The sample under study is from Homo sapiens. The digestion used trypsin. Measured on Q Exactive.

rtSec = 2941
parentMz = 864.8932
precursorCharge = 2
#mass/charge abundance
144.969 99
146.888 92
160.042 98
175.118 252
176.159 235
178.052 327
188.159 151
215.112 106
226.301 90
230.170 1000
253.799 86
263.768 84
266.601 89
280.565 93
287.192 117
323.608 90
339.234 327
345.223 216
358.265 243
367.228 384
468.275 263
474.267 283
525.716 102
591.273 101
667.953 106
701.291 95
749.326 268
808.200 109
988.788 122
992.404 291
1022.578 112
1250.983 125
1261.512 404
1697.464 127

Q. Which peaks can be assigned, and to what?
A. y1 (175.12), y3 (345.22), y4 (474.27), y6 (749.33), y8 (992.40), y11 (1261.51), b1 (367.23), b2 (468.28), y2-NH3 (215.11), a1 (339.23), tag ion (230.17)

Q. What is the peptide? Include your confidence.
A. [TMT6plex]-HTPGDQDC[Carbamidomethyl]DELGR - very strong

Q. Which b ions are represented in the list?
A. b1 and b2.

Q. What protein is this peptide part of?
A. Chromosome transmission fidelity protein 8 homolog (CHTF8, P0CG13), residues 76 to 88.